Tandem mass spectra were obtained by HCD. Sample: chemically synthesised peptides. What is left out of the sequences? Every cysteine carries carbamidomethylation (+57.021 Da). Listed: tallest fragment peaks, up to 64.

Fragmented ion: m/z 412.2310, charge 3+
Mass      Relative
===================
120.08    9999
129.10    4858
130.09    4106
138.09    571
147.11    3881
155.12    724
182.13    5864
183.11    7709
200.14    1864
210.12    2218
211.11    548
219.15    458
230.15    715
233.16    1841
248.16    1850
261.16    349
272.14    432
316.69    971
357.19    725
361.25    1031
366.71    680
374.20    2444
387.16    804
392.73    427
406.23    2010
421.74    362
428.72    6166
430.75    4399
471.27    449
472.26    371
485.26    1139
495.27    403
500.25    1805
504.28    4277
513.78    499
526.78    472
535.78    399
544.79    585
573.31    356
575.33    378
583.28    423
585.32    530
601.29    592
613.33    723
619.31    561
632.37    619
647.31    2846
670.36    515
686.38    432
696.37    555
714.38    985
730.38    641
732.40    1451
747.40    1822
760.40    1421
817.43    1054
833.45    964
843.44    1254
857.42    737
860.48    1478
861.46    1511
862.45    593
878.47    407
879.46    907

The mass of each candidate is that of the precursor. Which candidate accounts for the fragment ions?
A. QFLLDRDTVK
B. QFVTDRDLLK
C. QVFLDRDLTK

QVFLDRDLTK, candidate C. Matched ions (b and y): 2 for A, 4 for B and 11 for C.

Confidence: 99%
Fragment matches: 147.11 = y1, 248.16 = y2, 361.25 = y3, 632.37 = y5, 316.69 = y5++, 747.40 = y6, 374.20 = y6++, 860.48 = y7, 430.75 = y7++, 504.28 = y8++, 544.79 = b9++, 129.10 = y1-H2O, 130.09 = y1-NH3, 230.15 = y2-H2O, 730.38 = y6-NH3, 421.74 = y7-H2O++, 495.27 = y8-H2O++, 210.12 = b2-H2O, 211.11 = b2-NH3, 357.19 = b3-H2O, 857.42 = b7-NH3, 428.72 = b7-H2O++, 485.26 = b8-H2O++, 535.78 = b9-H2O++, 200.14 = a2, 406.23 = parent-H2O+++, 233.16 = internal FL-CO, 261.16 = internal FL, 272.14 = internal DR, 387.16 = internal DRD, 500.25 = internal LDRD, 120.08 = Imm-F